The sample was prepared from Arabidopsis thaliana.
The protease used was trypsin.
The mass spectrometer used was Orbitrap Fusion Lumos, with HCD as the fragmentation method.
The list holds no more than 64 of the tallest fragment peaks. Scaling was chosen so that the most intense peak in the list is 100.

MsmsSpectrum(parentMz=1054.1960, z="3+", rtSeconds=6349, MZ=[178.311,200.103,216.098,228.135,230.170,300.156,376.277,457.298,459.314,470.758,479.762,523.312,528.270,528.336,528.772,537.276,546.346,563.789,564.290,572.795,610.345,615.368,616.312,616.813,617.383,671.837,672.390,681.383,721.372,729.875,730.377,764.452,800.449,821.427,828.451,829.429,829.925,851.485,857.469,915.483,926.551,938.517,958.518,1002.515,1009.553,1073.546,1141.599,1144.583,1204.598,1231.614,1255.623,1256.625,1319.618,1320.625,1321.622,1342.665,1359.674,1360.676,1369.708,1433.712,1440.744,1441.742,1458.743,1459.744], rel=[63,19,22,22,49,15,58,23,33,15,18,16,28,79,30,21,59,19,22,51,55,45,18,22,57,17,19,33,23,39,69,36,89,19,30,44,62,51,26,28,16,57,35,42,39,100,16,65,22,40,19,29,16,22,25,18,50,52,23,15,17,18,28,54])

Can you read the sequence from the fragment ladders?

The 3+ precursor at m/z 1054.1960 corresponds to a neutral mass of 3159.566 Da.

y ladder as read from the C-terminus, with water plus a proton (19.018) as the base:
y1 376.277: +357.259 = K(+229.16)
y2 523.312: +147.035 = M(+15.99)
y3 610.345: +87.033 = S
y4 681.383: +71.038 = A
y5 828.451: +147.068 = F
y6 915.483: +87.032 = S
y7 1002.515: +87.032 = S
y9 1204.598: +202.083 = a gap that fits A + M, or T + T (order open)
y10 1319.618: +115.020 = D
Spacing between the final y ion and MH+: 1840.96 = unidentified residues

b-ion ladder, read starting at the N-terminus, from a single proton (1.007):
b ion 457.298: +456.291 = a gap that fits A + R, or L/I + N, or Q + V, after taking off the terminal +229.16 (order open)
b ion 528.336: +71.038 = A
b ion 615.368: +87.032 = S
b ion 672.390: +57.022 = G
b ion 800.449: +128.059 = Q
b ion 857.469: +57.020 = G
b ion 958.518: +101.049 = T
b ion 1073.546: +115.028 = D
b ion 1144.583: +71.037 = A
b ion 1231.614: +87.031 = S
b ion 1359.674: +128.060 = Q
b ion 1458.743: +99.069 = V

b 1458.743 plus y 1319.618 differs from the neutral mass plus two protons by 383.22 = unidentified residues

That gives {456.291}ASGQGTDASQV{383.22}D{202.083}SSFASM[+15.9949]K[+229.1629]; these steps do not settle the rest.

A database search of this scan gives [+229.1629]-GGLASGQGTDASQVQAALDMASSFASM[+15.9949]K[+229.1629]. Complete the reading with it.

[+229.1629]-GGL accounts for the 456.291 gap (calc. 456.290).
QAAL accounts for the 383.22 gap (calc. 383.217).
MA accounts for the 202.083 gap (calc. 202.078).
The peptide's calculated mass is 3159.558 Da.

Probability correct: 99%
Assigned peaks:
y1	376.277
y2	523.312
y3	610.345
y4	681.383
y5	828.451
y6	915.483
y7	1002.515
y8²⁺	537.276
y9	1204.598
y10	1319.618
b3	457.298
b4	528.336
b5	615.368
b6	672.390
b7	800.449
b8	857.469
b9	958.518
b10	1073.546
b11	1144.583
b12	1231.614
b13	1359.674
b14	1458.743
y2-CH4SO	459.314
y3-CH4SO	546.346
y4-CH4SO	617.383
y5-CH4SO	764.452
y6-CH4SO	851.485
y7-CH4SO	938.517
y8-CH4SO	1009.553
y8-H2O²⁺	528.270
y8-NH3²⁺	528.772
y10-CH4SO	1255.623
b14-H2O	1440.744
int(QA)	200.103
int(SQ)	216.098
int(QV)	228.135
int(ALD)	300.156
whole tag	230.170
y10-CH4SO M+1	1256.625
y10 M+1	1320.625
y10 M+2	1321.622
b13 M+1	1360.676
b14-H2O M+1	1441.742